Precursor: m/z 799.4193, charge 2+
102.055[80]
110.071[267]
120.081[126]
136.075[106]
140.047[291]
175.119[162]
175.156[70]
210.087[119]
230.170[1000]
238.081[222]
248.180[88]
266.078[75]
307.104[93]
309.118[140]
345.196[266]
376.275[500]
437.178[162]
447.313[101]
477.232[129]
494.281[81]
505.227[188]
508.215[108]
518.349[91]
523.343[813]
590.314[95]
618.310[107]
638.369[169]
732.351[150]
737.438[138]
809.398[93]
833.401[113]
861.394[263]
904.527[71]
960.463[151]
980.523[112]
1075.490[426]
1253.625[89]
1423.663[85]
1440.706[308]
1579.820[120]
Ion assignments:
* 376.28 = y1 +K[TMT6plex]
* 523.34 = y2 +F
* 638.37 = y3 +D
* 737.44 = y4 +V
* 980.52 = y6 +NE
* 1253.63 = y8 +C[Carbamidomethyl]L
* 345.20 = b1 +[TMT6plex]-D
* 505.23 = b2 +C[Carbamidomethyl]
* 618.31 = b3 +L
* 732.35 = b4 +N
* 861.39 = b5 +E
* 960.46 = b6 +V
* 1075.49 = b7 +D
* 477.23 = a2
* 590.31 = a3
* 833.40 = a5
* 102.06 = immonium E
* 120.08 = immonium F
* 230.17 = tag ion
Suggested sequence: [TMT6plex]-DC[Carbamidomethyl]LNEVDFK[TMT6plex]
Reliability: near certain, 99%
Runners-up: none close
Molecular formula: C64[13C]8H114N14[15N]2O22S
Mass error: +1.1 ppm
Explained intensity: 63%
Cleavages seen: 8 of 8
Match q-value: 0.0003
Source protein: MACPF domain-containing protein (NEMVEDRAFT_v1g200058, A7RPB0)
Protein's organism: Nematostella vectensis
Measured neutral mass: 1596.824 Da
Order not fixed by the main ion series: none

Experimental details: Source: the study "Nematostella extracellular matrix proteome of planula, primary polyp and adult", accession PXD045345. Organism of origin: Nematostella vectensis. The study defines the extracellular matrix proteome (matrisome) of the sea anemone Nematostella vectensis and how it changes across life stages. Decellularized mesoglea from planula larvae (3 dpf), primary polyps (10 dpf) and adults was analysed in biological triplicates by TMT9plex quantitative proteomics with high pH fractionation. Protein cleavage by trypsin. The experiment used Q Exactive as its mass spectrometer.